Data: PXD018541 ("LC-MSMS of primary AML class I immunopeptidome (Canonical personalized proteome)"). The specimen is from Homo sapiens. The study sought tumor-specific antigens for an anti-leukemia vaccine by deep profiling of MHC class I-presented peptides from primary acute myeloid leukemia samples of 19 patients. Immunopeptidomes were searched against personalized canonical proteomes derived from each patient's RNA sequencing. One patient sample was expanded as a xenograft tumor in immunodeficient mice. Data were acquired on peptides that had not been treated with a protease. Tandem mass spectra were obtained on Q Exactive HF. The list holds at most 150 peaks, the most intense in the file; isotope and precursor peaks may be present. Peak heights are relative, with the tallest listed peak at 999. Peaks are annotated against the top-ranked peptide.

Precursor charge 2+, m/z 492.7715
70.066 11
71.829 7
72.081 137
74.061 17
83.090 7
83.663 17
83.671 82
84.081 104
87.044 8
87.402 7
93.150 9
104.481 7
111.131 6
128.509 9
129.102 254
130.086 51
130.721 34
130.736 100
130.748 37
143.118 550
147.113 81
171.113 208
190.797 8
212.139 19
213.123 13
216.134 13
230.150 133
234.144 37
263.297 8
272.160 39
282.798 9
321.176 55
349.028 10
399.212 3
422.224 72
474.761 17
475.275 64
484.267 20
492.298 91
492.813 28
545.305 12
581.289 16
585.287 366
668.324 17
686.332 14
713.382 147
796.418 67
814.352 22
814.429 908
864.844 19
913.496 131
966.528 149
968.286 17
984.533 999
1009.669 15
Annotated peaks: y1+ (147.11), y2+ (234.14), y3+ (321.18), y4+ (422.22), y5+ (585.29), y6+ (713.38), y7+ (814.43), y8+ (913.50), b2+ (171.11), b3+ (272.16), y1-H2O+ (129.10), y1-NH3+ (130.09), y2-H2O+ (216.13), y7-H2O+ (796.42), b5-H2O+ (545.31), a2+ (143.12), prec+ (984.53), int(TK-H2O) (212.14), int(TK) (230.15), immonium V (72.08), immonium T (74.06), immonium K-NH3 (84.08)
Proposed peptide: AVTKYTSSK
ID confidence: secure, 99%
Molecular formula: C43H73N11O15 | Theoretical neutral mass: 983.5288 Da | Error: -0.3 ppm | Bond coverage: 8 of 8 | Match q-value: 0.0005 | Precursor neutral mass: 983.528 Da | Residues whose order the peaks leave open: none